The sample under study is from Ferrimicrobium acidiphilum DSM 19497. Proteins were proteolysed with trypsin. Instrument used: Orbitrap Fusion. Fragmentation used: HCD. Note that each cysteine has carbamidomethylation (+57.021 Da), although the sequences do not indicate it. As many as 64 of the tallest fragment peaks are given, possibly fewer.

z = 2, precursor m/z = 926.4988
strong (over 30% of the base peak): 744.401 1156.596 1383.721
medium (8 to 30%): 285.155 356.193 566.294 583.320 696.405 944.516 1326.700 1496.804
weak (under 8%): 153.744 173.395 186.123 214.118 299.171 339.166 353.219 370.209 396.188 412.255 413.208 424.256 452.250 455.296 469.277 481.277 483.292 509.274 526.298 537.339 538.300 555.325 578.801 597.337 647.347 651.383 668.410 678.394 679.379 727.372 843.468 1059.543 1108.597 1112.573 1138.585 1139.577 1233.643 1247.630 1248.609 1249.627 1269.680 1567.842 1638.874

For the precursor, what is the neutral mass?
1850.983 Da [(m/z − 1.00728) × 2].

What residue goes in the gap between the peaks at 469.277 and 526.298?
Between the peaks lies a gap of 57.021, matching glycine (G), for which the residue mass is 57.021.

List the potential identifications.
NVAALGGLPDTVPGTTVNR [0.99]

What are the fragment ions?
186.123: a2, 214.118: b2, 285.155: b3, 299.171: int ALGG, 339.166: b4-NH3, 356.193: b4, 452.250: b5-NH3, 469.277: b5, 509.274: b6-NH3, 526.298: b6, 555.325: a7, 566.294: b7-NH3, 578.801: y11++, 583.320: b7, 647.347: y6, 668.410: a8, 678.394: b8-H2O, 679.379: b8-NH3, 696.405: b8, 727.372: y7-NH3, 744.401: y7, 843.468: y8, 944.516: y9, 1059.543: y10, 1108.597: b12, 1138.585: y11-H2O, 1139.577: y11-NH3, 1156.596: y11, 1269.680: y12, 1326.700: y13, 1383.721: y14, 1496.804: y15, 1567.842: y16, 1638.874: y17

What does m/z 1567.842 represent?
The ion y16 gives the peak at m/z 1567.842; it corresponds to the last 16 residues (ALGGLPDTVPGTTVNR), charge 1+.

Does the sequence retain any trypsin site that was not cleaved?
No missed sites.

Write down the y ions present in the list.
y6, y7, y8, y9, y10, y11, y12, y13, y14, y15, y16 and y17.

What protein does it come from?
Beta-ketoadipyl-CoA thiolase (pcaF2, A0A0D8FSY7), residues 71 to 89.